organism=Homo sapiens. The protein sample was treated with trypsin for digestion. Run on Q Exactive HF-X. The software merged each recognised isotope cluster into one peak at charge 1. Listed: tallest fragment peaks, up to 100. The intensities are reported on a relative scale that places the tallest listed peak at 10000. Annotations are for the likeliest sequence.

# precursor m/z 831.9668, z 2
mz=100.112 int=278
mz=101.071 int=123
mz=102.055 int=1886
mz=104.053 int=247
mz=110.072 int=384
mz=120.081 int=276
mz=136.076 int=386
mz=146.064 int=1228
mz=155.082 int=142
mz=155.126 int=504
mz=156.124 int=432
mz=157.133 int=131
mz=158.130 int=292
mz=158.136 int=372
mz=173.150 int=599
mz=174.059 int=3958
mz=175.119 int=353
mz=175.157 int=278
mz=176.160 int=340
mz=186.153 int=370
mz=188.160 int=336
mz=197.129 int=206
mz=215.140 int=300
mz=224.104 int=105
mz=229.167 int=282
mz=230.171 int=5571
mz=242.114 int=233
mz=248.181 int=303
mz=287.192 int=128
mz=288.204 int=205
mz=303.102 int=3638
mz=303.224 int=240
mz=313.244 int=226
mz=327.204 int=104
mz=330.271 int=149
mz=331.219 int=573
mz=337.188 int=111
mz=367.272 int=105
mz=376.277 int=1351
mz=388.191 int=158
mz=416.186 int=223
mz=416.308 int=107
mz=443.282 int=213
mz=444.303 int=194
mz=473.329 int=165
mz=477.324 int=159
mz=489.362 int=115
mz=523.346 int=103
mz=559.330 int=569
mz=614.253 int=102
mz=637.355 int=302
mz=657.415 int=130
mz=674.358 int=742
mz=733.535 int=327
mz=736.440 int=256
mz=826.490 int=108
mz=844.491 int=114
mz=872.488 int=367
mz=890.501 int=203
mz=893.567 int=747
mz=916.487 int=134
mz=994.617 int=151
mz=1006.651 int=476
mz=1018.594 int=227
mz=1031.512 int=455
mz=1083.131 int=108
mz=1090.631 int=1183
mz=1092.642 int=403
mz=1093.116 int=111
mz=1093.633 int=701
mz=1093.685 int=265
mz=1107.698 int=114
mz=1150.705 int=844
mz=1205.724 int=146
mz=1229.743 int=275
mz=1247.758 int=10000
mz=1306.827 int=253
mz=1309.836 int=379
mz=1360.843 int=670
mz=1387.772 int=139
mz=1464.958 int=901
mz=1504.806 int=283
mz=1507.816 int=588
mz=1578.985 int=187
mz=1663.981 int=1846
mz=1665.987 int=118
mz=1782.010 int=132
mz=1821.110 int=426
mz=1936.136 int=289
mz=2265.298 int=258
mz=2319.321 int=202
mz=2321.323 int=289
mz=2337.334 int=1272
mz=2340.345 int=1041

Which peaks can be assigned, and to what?
immonium E (102.055), immonium M (104.053), a1 (146.064), int PG (155.082), b1 (174.059), int PGS-H2O (224.104), intact tag (230.171), int PGS (242.114), b2 (303.102), y1 (376.277), a3 (388.191), b3 (416.186), y2 (733.535), y9-H2O^2 (736.440), int PGSLC[Carbamidomethyl]K[TMT6plex] (872.488), y3 (893.567), y4 (1006.651), y5 (1093.685), y6 (1150.705), y7-H2O (1229.743), y7 (1247.758), y8 (1360.843)

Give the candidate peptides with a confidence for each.
1. [Acetyl]-MEIPGSLC[Carbamidomethyl]K[TMT6plex]K[TMT6plex] (99%)

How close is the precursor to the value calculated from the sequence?
The mass error is -3.6 ppm, as the calculated m/z is 831.9698.